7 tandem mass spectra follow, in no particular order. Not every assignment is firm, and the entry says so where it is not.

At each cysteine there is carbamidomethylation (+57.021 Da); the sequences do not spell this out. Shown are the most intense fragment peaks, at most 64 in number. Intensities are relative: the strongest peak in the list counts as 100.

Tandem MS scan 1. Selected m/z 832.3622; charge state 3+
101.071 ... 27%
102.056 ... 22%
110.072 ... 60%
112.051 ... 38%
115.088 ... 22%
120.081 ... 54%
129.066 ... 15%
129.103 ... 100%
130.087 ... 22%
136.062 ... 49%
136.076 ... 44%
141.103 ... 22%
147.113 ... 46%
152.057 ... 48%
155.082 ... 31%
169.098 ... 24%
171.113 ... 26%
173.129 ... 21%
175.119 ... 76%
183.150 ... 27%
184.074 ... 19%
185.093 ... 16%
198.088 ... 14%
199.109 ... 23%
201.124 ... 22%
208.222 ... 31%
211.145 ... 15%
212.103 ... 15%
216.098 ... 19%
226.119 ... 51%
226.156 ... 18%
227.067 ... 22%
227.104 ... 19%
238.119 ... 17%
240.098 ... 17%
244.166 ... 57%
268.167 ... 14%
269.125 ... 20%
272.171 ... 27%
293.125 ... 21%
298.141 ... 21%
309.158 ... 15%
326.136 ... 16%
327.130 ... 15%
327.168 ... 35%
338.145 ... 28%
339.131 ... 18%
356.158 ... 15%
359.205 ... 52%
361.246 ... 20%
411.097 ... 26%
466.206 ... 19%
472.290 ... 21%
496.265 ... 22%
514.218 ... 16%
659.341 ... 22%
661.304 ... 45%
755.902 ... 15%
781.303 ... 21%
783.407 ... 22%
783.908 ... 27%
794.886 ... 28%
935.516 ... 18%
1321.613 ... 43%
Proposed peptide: [-17.0265]-QSS[+79.9663]AQP[+15.9949]QTPGLPMTNSSHAHPSR (uncertain, 50%); [-17.0265]-QSS[+79.9663]AQPQTP[+15.9949]GLPMTNSSHAHPSR (outside chance, 25%)
The site of the modification is ambiguous.
Fragment matches, assuming the first:
mz,ion
101.071,imm(Q)
110.072,imm(H)
175.119,y1
339.131,b4-H3PO4
359.205,y3
496.265,y4
661.304,y12^2
794.886,y15^2
1321.613,y12

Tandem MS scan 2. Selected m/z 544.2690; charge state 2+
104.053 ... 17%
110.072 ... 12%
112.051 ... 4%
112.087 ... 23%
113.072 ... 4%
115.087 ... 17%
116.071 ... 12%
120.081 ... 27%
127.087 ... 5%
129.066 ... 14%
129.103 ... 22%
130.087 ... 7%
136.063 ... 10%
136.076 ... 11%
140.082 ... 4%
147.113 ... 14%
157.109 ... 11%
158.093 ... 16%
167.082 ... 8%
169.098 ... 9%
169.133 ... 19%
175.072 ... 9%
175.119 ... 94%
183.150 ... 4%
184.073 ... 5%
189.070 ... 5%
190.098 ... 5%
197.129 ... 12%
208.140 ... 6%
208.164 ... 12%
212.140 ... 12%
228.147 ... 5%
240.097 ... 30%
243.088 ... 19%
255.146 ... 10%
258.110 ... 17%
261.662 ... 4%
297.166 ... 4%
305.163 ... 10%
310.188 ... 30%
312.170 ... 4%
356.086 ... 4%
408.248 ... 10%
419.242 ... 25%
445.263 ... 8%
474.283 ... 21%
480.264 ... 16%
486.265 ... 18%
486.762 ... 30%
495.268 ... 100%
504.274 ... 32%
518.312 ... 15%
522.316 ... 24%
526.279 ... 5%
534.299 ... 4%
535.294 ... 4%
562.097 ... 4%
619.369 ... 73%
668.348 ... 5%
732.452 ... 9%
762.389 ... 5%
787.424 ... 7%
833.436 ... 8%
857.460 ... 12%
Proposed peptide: SST[+79.9663]LPPLHR (probable, 95%)
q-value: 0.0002
Fragment matches:
mz,ion
110.072,imm(H)
112.087,imm(R-NH3)
157.109,y1-H2O
158.093,y1-NH3
175.072,b2
175.119,y1
258.110,b3-H3PO4
261.662,y4^2
310.188,y5^2
356.086,b3
408.248,y7-H3PO4^2
522.316,y4
619.369,y5
732.452,y6

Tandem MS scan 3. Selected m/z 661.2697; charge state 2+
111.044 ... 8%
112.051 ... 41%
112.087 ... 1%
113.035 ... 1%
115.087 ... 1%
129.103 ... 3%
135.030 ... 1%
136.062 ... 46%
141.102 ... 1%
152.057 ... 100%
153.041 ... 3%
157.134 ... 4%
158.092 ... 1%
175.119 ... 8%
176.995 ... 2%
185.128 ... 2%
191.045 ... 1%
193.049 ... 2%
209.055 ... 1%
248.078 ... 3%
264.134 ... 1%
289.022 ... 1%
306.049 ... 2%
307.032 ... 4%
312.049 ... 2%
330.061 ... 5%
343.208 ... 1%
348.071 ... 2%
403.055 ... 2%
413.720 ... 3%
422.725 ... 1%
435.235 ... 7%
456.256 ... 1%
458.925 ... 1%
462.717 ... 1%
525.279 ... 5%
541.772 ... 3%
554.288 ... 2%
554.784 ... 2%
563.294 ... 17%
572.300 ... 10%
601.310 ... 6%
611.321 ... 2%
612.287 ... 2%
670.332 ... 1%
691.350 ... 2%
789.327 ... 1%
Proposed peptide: ALDRS[+79.9663]PS[+79.9663]PYR (probable, 90%)
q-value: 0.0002
Fragment matches:
mz,ion
112.087,imm(R-NH3)
157.134,a2
158.092,y1-NH3
175.119,y1
185.128,b2
435.235,y3
456.256,b4
462.717,y7-H3PO4^2
525.279,b5-H3PO4
601.310,y5-H3PO4
612.287,precursor-H3PO4^2
789.327,b7-H3PO4

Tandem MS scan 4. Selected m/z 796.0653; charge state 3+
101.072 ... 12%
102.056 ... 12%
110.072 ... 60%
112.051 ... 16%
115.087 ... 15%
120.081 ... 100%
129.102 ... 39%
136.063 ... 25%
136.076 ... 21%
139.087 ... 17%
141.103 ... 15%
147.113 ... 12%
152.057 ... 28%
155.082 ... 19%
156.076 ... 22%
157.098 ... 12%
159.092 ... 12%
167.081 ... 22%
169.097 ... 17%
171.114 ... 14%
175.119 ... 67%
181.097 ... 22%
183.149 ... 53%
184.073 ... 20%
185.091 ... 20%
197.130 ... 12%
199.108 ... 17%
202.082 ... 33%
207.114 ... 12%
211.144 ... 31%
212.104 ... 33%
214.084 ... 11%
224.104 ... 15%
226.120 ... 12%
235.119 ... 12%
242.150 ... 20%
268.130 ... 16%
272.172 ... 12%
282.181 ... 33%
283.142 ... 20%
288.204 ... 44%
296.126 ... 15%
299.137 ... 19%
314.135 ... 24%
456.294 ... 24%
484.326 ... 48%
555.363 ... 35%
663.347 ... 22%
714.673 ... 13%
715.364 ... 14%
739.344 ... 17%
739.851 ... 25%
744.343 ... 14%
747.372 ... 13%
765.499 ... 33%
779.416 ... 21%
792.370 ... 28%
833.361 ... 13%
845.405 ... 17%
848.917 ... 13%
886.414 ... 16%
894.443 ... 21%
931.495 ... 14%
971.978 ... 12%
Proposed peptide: SNPIAWPDTIASSNS[+79.9663]PIAPVLR (uncertain, 60%); SNPIAWPDTIAS[+79.9663]SNSPIAPVLR (outside chance, 15%); SNPIAWPDTIASS[+79.9663]NSPIAPVLR (outside chance, 15%)
The site of the modification is ambiguous.
Fragment matches, assuming the first:
mz,ion
159.092,imm(W)
175.119,y1
184.073,b2-H2O
202.082,b2
282.181,PIA internal
288.204,y2
296.126,PDT-H2O internal
299.137,b3
314.135,PDT internal
484.326,y4
555.363,y5
765.499,y7

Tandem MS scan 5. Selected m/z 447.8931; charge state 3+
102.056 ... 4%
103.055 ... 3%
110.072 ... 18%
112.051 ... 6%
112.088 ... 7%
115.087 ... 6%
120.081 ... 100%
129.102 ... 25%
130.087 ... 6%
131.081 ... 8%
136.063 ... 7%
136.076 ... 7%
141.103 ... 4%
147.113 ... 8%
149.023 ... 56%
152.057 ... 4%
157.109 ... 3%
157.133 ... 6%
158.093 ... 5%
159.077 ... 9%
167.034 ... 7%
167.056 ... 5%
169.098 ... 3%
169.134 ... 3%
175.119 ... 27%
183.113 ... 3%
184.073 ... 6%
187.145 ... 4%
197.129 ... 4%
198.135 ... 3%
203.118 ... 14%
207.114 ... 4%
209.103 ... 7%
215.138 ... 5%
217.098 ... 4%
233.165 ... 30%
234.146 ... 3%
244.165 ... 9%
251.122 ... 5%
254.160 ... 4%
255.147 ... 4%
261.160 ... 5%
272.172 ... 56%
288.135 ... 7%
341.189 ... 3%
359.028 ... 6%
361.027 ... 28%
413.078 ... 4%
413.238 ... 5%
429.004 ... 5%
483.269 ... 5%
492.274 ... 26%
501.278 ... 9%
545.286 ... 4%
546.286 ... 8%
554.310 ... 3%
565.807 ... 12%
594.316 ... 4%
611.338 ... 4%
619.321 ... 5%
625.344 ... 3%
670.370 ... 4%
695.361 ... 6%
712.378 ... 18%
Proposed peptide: LFSALTGGRS[+79.9663]PR (secure, 99%)
Fragment matches:
mz,ion
112.088,imm(R-NH3)
120.081,imm(F)
131.081,SA-CO internal
157.109,y1-H2O
158.093,y1-NH3
159.077,SA internal
175.119,y1
187.145,LT-CO internal
197.129,LT-H2O internal
215.138,LT internal
233.165,a2
254.160,y2-H2O
255.147,y2-NH3
261.160,b2
272.172,y2
341.189,y3-H3PO4
413.238,y8-H3PO4^2
492.274,y10-H3PO4^2
554.310,y5-H3PO4
565.807,y11-H3PO4^2
611.338,y6-H3PO4
712.378,y7-H3PO4

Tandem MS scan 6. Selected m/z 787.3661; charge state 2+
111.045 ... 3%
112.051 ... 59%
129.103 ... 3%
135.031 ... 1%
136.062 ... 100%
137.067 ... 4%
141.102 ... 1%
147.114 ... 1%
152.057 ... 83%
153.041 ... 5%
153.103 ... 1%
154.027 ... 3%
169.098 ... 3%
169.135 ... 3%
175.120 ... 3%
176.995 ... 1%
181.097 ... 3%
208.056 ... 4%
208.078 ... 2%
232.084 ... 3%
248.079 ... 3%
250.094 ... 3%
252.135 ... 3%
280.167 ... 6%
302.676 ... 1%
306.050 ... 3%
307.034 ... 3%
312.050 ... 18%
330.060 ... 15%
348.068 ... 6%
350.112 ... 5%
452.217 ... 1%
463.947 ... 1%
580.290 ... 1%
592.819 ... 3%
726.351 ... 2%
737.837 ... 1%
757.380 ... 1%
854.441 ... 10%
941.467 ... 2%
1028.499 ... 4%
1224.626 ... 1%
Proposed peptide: APT[+79.9663]PVSSPPQEQQK (probable, 90%)
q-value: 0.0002
Fragment matches:
mz,ion
129.103,y1-H2O
141.102,a2
147.114,y1
169.098,b2
252.135,b3-H3PO4
350.112,b3
757.380,y6
854.441,y7
941.467,y8
1028.499,y9
1224.626,y11

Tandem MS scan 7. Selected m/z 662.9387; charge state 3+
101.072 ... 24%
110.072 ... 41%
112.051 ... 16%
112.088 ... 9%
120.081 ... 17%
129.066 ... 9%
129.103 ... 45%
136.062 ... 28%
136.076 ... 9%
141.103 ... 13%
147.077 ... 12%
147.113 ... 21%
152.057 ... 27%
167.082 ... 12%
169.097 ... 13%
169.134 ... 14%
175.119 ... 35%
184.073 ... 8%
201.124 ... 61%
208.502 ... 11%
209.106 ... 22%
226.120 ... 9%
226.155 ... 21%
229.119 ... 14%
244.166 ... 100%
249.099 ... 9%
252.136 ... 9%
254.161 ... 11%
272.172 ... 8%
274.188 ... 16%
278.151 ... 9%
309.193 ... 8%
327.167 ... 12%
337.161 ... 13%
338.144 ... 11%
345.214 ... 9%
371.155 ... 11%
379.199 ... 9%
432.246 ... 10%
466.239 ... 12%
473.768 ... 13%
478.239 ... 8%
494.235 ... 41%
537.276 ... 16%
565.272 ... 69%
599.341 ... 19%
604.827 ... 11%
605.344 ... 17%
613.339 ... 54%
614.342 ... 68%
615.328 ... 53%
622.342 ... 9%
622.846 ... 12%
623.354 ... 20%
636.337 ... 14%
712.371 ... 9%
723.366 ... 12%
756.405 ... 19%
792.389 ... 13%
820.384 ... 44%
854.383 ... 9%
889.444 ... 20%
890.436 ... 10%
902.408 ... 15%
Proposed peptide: DIQHAPGS[+79.9663]NPS[+79.9663]SGFSTPK (probable, 90%); DIQHAPGS[+79.9663]NPSS[+79.9663]GFSTPK (outside chance, 10%)
The site of the modification is ambiguous.
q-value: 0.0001
Fragment matches, assuming the first:
mz,ion
101.072,imm(Q)
110.072,imm(H)
120.081,imm(F)
129.103,y1-H2O
147.113,y1
201.124,a2
226.120,APG internal
226.155,y2-H2O
229.119,b2
244.166,y2
337.161,QHA internal
345.214,y3
432.246,y4
466.239,a4
494.235,b4
537.276,a5
565.272,b5
636.337,y6
723.366,y7
792.389,y8-H3PO4
889.444,y9-H3PO4
902.408,b9-H3PO4

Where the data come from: Biological source: Neurospora crassa. The peptides result from digestion with trypsin. Analysis was carried out on Q Exactive.